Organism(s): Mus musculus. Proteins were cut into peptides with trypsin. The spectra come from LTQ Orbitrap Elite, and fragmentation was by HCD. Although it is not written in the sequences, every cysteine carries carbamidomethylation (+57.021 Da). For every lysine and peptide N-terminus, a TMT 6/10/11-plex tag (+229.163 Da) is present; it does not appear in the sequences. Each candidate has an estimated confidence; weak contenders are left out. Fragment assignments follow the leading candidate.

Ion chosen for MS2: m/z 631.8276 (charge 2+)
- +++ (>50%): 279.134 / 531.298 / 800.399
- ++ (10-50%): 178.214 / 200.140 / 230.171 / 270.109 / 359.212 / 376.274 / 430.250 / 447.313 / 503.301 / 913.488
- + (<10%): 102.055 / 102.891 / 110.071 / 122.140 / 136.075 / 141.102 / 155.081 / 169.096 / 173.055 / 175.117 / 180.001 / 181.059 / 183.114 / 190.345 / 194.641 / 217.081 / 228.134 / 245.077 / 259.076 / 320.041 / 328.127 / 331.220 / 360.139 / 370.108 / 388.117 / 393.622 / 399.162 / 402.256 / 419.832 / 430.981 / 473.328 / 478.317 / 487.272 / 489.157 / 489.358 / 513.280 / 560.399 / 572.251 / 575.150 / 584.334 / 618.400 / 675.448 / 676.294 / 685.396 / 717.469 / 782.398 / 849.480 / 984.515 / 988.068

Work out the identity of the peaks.
279.134 y2+ | 359.212 b1+ | 430.250 b2+ | 531.298 b3+ | 800.399 b6+ | 913.488 b7+ | 984.515 b8+ | 331.220 a1+ | 402.256 a2+ | 503.301 a3+ | 141.102 int(AP-CO) | 155.081 int(PG) | 169.096 int(AP) | 173.055 int(GD) | 270.109 int(PGD) | 102.055 Imm-E | 136.075 Imm-Y | 230.171 whole tag

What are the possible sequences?
  EATPGDIAPY - very high

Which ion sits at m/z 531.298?
The identity of the m/z 531.298 peak is b3+: the first 3 residues (EAT), charge 1+.

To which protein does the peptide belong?
Importin-7 (Ipo7, Q9EPL8), residues 72 to 81.

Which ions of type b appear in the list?
b1, b2, b3, b6, b7 and b8.

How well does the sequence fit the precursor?
Theoretical m/z 631.8269; mass error +1.0 ppm.